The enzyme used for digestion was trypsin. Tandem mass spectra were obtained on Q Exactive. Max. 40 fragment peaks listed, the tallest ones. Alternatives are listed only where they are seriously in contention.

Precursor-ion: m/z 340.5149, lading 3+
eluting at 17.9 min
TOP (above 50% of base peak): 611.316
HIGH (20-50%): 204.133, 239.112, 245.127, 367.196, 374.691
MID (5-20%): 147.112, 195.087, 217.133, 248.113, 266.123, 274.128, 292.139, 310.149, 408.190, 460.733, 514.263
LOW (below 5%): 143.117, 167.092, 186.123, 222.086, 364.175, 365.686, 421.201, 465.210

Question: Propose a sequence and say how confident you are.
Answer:
- VATHPFYGK, 0.99

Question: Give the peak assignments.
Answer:
y1+ 147.112
y2+ 204.133
y3+ 367.196
y4+ 514.263
y5+ 611.316
y6++ 374.691
y8++ 460.733
y2-H2O+ 186.123
a2+ 143.117
int. PF-CO 217.133
int. TH 239.112
int. PF 245.127
int. ATH-H2O 292.139
int. ATH 310.149
int. PFY 408.190
int. PFYG 465.210

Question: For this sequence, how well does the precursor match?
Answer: -0.7 ppm, based on a calculated m/z of 340.5151.

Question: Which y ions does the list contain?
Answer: y1, y2, y3, y4, y5, y6 and y8.

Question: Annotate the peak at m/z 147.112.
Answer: Ion: y1+. m/z: 147.112. Corresponds to the last residue (K), charge 1+.

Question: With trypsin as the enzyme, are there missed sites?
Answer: There are none.